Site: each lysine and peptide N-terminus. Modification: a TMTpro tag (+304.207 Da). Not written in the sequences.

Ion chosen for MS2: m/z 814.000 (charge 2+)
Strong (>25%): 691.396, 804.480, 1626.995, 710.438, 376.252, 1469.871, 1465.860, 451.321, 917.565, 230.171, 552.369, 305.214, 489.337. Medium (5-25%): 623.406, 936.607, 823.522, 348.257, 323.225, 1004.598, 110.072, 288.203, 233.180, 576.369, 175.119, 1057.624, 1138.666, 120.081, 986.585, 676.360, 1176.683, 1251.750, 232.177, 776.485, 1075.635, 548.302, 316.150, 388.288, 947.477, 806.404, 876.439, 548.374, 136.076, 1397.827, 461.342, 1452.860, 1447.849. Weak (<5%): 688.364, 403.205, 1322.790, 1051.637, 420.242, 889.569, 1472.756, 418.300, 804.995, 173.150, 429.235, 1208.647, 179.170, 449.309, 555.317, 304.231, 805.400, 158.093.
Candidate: ALSDLISATK (prob. 99%)
Modified residues: only the fixed ones | Elemental formula: C60[13C]14H129N13[15N]4O22 | Calculated monoisotopic mass: 1625.9849 Da | Matched intensity: 68% | Bond coverage: 9 of 9 | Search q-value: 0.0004 | Species: Homo sapiens | Residues whose order the peaks leave open: none
Labelled peaks:
- 305.214: cleaved tag
- 316.150: internal LSD
- 348.257: a1
- 376.252: b1
- 429.235: internal LSDL
- 451.321: y1
- 461.342: a2
- 489.337: b2
- 548.374: a3
- 552.369: y2
- 576.369: b3
- 623.406: y3
- 691.396: b4
- 710.438: y4
- 776.485: a5
- 804.480: b5
- 804.995: precursor-H2O(2+)
- 823.522: y5
- 889.569: a6
- 917.565: b6
- 936.607: y6
- 986.585: b7-H2O
- 1004.598: b7
- 1051.637: y7
- 1057.624: b8-H2O
- 1075.635: b8
- 1138.666: y8
- 1176.683: b9
- 1251.750: y9
- 1626.995: precursor

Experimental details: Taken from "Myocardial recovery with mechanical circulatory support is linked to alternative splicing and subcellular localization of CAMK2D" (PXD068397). Organism of origin: Homo sapiens. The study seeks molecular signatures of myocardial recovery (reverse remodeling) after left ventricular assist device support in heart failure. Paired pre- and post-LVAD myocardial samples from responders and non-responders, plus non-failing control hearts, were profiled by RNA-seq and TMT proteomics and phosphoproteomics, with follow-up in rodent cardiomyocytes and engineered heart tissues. The peptides come from proteins digested with trypsin. The measurements were made on Q Exactive HF-X. Fragment m/z values are singly charged equivalents where a charge could be assigned, and as recorded otherwise.